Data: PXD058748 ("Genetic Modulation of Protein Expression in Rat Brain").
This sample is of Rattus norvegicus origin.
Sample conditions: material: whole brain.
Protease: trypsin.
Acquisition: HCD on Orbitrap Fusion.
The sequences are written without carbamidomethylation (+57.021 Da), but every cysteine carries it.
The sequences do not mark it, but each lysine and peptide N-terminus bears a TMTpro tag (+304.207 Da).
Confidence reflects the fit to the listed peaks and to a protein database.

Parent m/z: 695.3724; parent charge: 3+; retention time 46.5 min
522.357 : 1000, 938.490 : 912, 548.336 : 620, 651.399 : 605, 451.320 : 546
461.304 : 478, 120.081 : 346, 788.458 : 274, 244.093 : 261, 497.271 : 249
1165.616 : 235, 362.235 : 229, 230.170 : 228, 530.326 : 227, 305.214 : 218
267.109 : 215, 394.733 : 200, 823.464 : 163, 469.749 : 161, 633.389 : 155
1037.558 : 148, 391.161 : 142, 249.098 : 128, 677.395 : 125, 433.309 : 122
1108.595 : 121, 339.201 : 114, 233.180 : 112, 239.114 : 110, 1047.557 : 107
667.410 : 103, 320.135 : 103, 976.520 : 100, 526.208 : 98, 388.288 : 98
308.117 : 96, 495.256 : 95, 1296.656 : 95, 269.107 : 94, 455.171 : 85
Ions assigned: {"y1 +K": 451.320, "y2 +A": 522.357, "y3 +E": 651.399, "y4 +H": 788.458, "y4²⁺": 394.733, "y6 +GM": 976.520, "y7 +A": 1047.557, "b1 +G": 362.235, "b2 +V": 461.304, "b3 +S": 548.336, "b5 +FQ": 823.464, "b6 +D": 938.490, "b7 +V": 1037.558, "b8 +A": 1108.595, "b9 +G": 1165.616, "b10 +M": 1296.656, "y3-H2O": 633.389, "b3-H2O": 530.326, "b4-H2O": 677.395, "a2": 433.309, "HE-CO internal": 239.114, "QD internal": 244.093, "HE-H2O internal": 249.098, "HE internal": 267.109, "MH internal": 269.107, "FQD internal": 391.161, "GMHE internal": 455.171, "imm. F": 120.081, "whole tag": 305.214}
Ranked matches:
#1 GVSFQDVAGMHEAK 0.99
Modifications: only the fixed ones | Elemental formula: C79[13C]14H148N20[15N]4O27S | Calculated monoisotopic mass: 2083.1018 Da | Error: -3.1 ppm | Explained intensity: 85% | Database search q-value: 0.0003 | Organism: Rattus norvegicus | Order taken from the database: F4-Q5